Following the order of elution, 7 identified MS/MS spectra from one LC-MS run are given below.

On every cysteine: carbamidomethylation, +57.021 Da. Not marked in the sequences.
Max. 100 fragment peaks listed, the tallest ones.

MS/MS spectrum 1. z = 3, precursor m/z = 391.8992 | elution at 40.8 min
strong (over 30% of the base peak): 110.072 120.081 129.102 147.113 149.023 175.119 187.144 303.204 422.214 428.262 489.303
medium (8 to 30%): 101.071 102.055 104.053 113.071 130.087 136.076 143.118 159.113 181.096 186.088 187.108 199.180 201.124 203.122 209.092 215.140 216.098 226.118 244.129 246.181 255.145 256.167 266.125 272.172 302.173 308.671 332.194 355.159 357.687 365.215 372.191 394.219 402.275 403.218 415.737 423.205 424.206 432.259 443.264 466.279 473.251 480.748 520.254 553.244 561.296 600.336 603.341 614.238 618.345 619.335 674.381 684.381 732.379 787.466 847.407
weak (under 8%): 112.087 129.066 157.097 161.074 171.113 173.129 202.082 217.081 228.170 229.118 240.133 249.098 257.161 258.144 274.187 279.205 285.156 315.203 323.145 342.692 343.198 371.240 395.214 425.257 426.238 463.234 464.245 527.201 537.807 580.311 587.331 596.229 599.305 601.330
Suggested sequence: VKSQLESVGVK - 0.99
Identified fragments:
y1 +K: 147.113
y2 +V: 246.181
y3 +G: 303.204
y4 +V: 402.275
y5 +S: 489.303
y6 +E: 618.345
y10++: 537.807
b2 +VK: 228.170
b3 +S: 315.203
b4 +Q: 443.264
b6++ +LE: 343.198
y1-H2O: 129.102
y1-NH3: 130.087
y6-H2O: 600.336
b4-H2O: 425.257
b4-NH3: 426.238
imm(Q): 101.071
imm(E): 102.055

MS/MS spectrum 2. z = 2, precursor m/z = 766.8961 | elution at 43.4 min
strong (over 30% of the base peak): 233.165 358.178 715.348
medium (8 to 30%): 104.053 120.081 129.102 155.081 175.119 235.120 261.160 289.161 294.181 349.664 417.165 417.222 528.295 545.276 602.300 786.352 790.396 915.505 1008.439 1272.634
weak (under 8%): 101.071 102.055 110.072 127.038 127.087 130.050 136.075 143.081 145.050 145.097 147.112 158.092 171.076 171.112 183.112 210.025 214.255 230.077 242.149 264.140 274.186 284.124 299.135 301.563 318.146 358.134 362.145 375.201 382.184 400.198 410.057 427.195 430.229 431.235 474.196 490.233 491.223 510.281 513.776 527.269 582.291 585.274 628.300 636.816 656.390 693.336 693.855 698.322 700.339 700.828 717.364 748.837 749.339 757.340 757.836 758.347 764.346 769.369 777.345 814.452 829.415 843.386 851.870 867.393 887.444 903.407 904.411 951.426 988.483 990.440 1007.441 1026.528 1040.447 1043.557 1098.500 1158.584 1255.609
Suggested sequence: FINDQTSAKPHFK - 0.99
Identified fragments:
y1 +K: 147.112
y2 +F: 294.181
y3 +H: 431.235
y4 +P: 528.295
y5 +K: 656.390
y7 +SA: 814.452
y8 +T: 915.505
y9 +Q: 1043.557
y10 +D: 1158.584
y11 +N: 1272.634
y11++: 636.816
b2 +FI: 261.160
b3 +N: 375.201
b4 +D: 490.233
b12++: 693.855
y1-H2O: 129.102
y4-H2O: 510.281
y9-NH3: 1026.528
y9-NH3++: 513.776
y11-NH3: 1255.609
y11-NH3++: 628.300
b3-NH3: 358.178
b9-NH3: 988.483
a2: 233.165
NDQ internal: 358.134
PHF internal: 382.184
imm(Q): 101.071
imm(H): 110.072
imm(F): 120.081

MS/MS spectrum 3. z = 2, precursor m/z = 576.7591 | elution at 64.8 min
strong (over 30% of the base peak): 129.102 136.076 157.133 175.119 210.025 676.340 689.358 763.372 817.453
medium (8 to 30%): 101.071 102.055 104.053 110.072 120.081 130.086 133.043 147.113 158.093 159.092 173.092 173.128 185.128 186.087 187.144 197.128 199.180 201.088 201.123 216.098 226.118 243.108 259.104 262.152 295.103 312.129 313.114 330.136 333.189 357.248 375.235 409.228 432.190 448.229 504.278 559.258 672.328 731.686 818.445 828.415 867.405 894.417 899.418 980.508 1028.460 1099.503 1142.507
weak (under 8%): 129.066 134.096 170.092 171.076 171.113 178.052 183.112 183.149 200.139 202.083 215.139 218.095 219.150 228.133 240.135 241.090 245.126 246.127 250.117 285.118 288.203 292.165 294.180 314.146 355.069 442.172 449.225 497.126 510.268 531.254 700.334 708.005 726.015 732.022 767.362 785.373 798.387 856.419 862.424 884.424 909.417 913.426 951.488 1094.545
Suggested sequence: GSNMSVEWSR - 0.99
Identified fragments:
y1 +R: 175.119
y2 +S: 262.152
y3 +W: 448.229
y5 +VE: 676.340
y6 +S: 763.372
y7 +M: 894.417
b3 +GSN: 259.104
y1-NH3: 158.093
y2-NH3: 245.126
y4-H2O: 559.258
b3-H2O: 241.090
NMSV internal: 432.190
imm(E): 102.055
imm(M): 104.053
imm(W): 159.092
Further peaks fit a co-eluting peptide: LAEELRQEQDNYKNAESLR/4 at m/z 577.29, with b2 185.128, y2 288.203, y3 375.235, y4 504.278, y6 689.358, y7 817.453

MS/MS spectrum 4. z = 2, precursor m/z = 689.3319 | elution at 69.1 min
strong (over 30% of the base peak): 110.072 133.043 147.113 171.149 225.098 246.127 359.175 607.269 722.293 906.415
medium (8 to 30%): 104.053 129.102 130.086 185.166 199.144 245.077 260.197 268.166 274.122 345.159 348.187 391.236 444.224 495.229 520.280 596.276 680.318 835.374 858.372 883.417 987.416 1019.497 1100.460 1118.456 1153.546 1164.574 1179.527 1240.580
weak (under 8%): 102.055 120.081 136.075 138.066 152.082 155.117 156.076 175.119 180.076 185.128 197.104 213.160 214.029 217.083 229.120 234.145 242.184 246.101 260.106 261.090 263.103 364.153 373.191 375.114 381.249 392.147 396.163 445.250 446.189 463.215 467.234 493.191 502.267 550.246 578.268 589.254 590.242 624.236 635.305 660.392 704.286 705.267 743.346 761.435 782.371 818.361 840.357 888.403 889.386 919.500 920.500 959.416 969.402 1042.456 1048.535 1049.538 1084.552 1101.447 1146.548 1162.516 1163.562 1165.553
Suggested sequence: VVCIAIDGSDNSK - 0.90
Identified fragments:
y1 +K: 147.113
y2 +S: 234.145
y3 +N: 348.187
y4 +D: 463.215
y5 +S: 550.246
y6 +G: 607.269
y7 +D: 722.293
y8 +I: 835.374
y9 +A: 906.415
y10 +I: 1019.497
y11 +C: 1179.527
b2 +VV: 199.144
b3 +C: 359.175
y1-H2O: 129.102
y1-NH3: 130.086
y4-NH3: 446.189
y6-H2O: 589.254
y6-NH3: 590.242
y7-H2O: 704.286
y7-NH3: 705.267
y9-H2O: 888.403
y9-NH3: 889.386
a2: 171.149
CIA internal: 345.159
VCI internal: 373.191
DGSD internal: 375.114
VCIA internal: 444.224
imm(C(cam)): 133.043

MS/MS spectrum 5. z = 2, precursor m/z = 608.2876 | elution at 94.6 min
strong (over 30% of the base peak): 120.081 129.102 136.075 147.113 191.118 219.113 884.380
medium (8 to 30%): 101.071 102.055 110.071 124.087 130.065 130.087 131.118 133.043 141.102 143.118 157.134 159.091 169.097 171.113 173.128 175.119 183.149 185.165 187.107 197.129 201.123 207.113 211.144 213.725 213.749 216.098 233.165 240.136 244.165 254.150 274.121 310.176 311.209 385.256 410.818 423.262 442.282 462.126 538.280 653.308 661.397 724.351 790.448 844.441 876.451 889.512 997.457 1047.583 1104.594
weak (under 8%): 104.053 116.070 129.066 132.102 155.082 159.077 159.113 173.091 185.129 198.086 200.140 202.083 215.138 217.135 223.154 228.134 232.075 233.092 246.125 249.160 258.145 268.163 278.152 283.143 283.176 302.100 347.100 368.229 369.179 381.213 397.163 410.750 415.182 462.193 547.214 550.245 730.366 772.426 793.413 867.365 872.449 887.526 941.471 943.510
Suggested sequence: AFLCADDLYK - 0.99
Identified fragments:
y1 +K: 147.113
y2 +Y: 310.176
y3 +L: 423.262
y4 +D: 538.280
y5 +D: 653.308
y6 +A: 724.351
y7 +C: 884.380
y8 +L: 997.457
b2 +AF: 219.113
y1-H2O: 129.102
y1-NH3: 130.087
y7-NH3: 867.365
a2: 191.118
ADD internal: 302.100
CAD internal: 347.100
ADDL internal: 415.182
CADD internal: 462.126
imm(F): 120.081
imm(C(cam)): 133.043
imm(Y): 136.075

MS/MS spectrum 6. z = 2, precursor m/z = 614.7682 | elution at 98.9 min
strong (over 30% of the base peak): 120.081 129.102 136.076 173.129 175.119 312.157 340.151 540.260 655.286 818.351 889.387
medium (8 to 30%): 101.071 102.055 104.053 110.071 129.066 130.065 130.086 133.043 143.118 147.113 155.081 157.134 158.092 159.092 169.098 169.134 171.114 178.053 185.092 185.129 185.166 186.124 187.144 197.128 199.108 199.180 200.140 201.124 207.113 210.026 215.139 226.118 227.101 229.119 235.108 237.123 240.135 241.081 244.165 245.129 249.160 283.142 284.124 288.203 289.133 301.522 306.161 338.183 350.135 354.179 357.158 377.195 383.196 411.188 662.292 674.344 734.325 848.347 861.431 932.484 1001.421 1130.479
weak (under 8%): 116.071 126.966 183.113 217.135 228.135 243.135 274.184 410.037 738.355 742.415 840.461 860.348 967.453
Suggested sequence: [Gln->pyro-Glu]-QEVAYDYAMR - 0.99
Identified fragments:
y1 +R: 175.119
y2 +M: 306.161
y3 +A: 377.195
y4 +Y: 540.260
y5 +D: 655.286
y6 +Y: 818.351
y7 +A: 889.387
b2 +[Gln->pyro-Glu]-QE: 241.081
b3 +V: 340.151
b4 +A: 411.188
y1-NH3: 158.092
y2-NH3: 289.133
a3: 312.157
VA-CO internal: 143.118
VA internal: 171.114
EV-CO internal: 201.124
AY-CO internal: 207.113
EV internal: 229.119
AY internal: 235.108
AYD internal: 350.135
imm(Q): 101.071
imm(E): 102.055
imm(M): 104.053
imm(Y): 136.076

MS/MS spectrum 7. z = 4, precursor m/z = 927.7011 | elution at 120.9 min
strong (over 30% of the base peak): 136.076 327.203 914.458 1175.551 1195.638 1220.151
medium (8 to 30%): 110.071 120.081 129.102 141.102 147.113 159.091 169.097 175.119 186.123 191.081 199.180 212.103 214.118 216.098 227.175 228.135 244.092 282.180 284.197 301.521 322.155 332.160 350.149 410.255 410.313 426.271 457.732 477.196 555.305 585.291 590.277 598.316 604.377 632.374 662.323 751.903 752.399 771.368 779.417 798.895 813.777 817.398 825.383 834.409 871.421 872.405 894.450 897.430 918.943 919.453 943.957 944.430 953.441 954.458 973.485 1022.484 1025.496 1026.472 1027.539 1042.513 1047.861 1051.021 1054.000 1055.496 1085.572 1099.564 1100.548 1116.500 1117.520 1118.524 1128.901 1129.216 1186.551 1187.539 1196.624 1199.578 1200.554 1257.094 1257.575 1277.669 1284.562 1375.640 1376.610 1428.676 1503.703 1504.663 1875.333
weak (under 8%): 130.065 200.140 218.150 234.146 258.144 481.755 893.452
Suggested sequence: KYNLLPEDYRPLPDDGYGAGDYPALPNIGEEQK - 0.90
Identified fragments:
y1 +K: 147.113
y5: 590.277
y7 +NI: 817.398
y8 +P: 914.458
y8++: 457.732
y9 +L: 1027.539
y11 +PA: 1195.638
y11++: 598.316
b5: 632.374
b8 +PED: 973.485
b12++: 751.903
b16++: 943.957
b17++ +Y: 1025.496
b18++ +G: 1054.000
b21++ +AGD: 1175.551
b22++ +Y: 1257.094
y1-H2O: 129.102
y2-NH3: 258.144
y8-NH3: 897.430
a5: 604.377
AGD internal: 244.092
PAL internal: 282.180
YPA internal: 332.160
imm(Y): 136.076
b12++ 13C: 752.399

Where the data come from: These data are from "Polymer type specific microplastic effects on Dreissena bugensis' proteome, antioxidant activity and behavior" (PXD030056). Organism of origin: Dreissena rostriformis bugensis. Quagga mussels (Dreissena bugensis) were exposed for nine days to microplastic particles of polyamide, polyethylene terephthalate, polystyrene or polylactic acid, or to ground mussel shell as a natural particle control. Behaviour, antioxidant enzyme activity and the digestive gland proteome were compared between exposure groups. Digestion was done with trypsin. Note that the instrument was Q Exactive HF-X.